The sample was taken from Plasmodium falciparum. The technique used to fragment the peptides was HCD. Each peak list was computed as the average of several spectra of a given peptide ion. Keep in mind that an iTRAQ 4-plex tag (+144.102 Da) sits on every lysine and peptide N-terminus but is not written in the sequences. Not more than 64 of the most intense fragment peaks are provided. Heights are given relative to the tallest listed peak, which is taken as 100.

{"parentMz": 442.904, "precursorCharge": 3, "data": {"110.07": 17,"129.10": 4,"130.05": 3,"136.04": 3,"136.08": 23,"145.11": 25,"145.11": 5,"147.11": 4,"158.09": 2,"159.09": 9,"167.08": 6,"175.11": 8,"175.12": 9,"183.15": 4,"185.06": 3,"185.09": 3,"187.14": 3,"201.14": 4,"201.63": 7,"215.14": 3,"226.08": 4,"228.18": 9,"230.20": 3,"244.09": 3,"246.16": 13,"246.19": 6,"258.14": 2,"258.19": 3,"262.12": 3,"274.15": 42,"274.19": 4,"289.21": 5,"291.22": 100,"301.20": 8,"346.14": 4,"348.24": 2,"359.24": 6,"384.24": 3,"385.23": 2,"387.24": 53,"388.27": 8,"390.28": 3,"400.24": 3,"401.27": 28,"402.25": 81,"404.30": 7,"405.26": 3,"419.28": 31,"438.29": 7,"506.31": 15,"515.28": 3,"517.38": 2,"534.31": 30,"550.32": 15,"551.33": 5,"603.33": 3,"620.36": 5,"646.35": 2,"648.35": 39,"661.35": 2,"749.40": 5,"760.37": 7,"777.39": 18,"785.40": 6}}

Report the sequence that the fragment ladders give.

The precursor sits at m/z 442.904 with charge 3+, so the neutral mass is 1325.690 Da.

Here is the y series, read from the C-terminus and starting from water plus a proton (19.018):
y1 291.22: +272.20 = K(+144.10)
y2 419.28: +128.06 = Q
y3 550.32: +131.04 = M
Whole peptide (MH+) minus the last y ion: 776.38 = unidentified residues

Beginning at a proton (1.007), read the b ions from the N-terminus:
b1 274.15: +273.14 = E with the terminal +144.10
b2 387.24: +113.09 = L/I
b3 534.31: +147.07 = F
b4 648.35: +114.04 = N
b5 777.39: +129.04 = E
Gap from the last b ion to MH+ - H2O: 531.30 = unidentified residues

The peptide comes out as ELFNEMQK, calculated mass 1325.689 Da. The steps do not tell L from I, so the letters chosen there are not shown by the ladders.

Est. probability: 99%
Peak labels: 145.11 is whole tag, 201.63 is y2-NH3++, 226.08 is int(NE-H2O), 244.09 is int(NE), 246.16 is a1, 262.12 is int(FN), 274.15 is b1, 274.19 is y1-NH3, 291.22 is y1, 359.24 is a2, 387.24 is b2, 401.27 is y2-H2O, 402.25 is y2-NH3, 419.28 is y2, 506.31 is a3, 534.31 is b3, 550.32 is y3, 551.33 is y3 isotope, 620.36 is a4, 648.35 is b4, 661.35 is y4-H2O, 749.40 is a5, 760.37 is b5-NH3, 777.39 is b5